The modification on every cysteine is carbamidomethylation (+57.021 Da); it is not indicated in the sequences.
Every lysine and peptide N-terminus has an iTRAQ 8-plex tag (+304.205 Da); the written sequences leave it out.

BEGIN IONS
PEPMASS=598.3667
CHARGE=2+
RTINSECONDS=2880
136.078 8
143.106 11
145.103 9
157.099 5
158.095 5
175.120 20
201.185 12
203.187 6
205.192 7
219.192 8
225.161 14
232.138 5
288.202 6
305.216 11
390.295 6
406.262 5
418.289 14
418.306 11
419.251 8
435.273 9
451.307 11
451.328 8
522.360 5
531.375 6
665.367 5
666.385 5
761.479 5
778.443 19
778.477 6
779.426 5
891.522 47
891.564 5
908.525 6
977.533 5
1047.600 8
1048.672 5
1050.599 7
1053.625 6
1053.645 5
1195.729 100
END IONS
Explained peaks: 1195.729 prec+; 175.120 y1+; 778.443 y6+; 418.289 b1+; 435.273 y3+; 908.525 b5+; 288.202 y2+; 531.375 b2+; 390.295 a1+; 761.479 b4+; 665.367 y5+; 158.095 y1-NH3+
Proposed peptides:
#1 ILTEFLR (prob. 0.95)
Modifications: only the fixed ones | Calculated monoisotopic mass: 1194.7279 Da | Precursor error: -7.6 ppm | Matched intensity: 45% | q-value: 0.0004 | Taxon: Felis catus | Measured neutral mass: 1194.719 Da

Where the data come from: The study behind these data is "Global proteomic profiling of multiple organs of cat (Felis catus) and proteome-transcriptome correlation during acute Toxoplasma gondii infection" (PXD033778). Biological source: Felis catus. Sample conditions: time: 7 days post-infection. Cleaved with trypsin. These spectra were measured on TripleTOF 5600.